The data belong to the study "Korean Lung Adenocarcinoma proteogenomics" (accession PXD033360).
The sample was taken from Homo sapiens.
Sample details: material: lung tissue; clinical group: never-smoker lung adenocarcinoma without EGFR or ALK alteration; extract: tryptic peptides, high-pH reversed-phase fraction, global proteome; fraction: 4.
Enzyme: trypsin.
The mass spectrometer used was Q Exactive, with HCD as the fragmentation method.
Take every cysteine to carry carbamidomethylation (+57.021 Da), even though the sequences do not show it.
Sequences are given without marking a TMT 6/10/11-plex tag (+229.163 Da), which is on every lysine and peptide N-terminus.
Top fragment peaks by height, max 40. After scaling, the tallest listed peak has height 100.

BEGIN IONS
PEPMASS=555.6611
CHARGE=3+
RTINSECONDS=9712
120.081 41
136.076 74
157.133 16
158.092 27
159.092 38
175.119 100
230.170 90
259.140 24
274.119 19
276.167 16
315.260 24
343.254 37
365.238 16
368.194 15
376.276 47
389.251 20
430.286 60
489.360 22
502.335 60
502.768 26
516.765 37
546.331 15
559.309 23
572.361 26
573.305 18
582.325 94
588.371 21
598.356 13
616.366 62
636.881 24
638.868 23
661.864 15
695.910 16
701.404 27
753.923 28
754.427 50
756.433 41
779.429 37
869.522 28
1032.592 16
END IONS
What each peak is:
175.119	y1
276.167	y2
389.251	y3
502.335	y4
661.864	y10++
343.254	b1
430.286	b2
616.366	b3
779.429	b4
582.325	b7++
638.868	b8++
158.092	y1-NH3
259.140	y2-NH3
756.433	y6-NH3
869.522	y7-NH3
1032.592	y8-NH3
598.356	b3-H2O
315.260	a1
588.371	a3
274.119	internal SW
136.076	imm. Y
159.092	imm. W
230.170	tag ion
Peptide: ISWYLRDIITR, 99%
PTMs: only the fixed ones
Formula: C75[13C]4H126N19[15N]O19
Monoisotopic mass: 1663.9613 Da
Error: +0.1 ppm
Explained intensity: 68%
Protein: Delta(3,5)-Delta(2,4)-dienoyl-CoA isomerase, mitochondrial (ECH1, Q13011)
Species: Homo sapiens
Residues the ladder does not order: L5-D7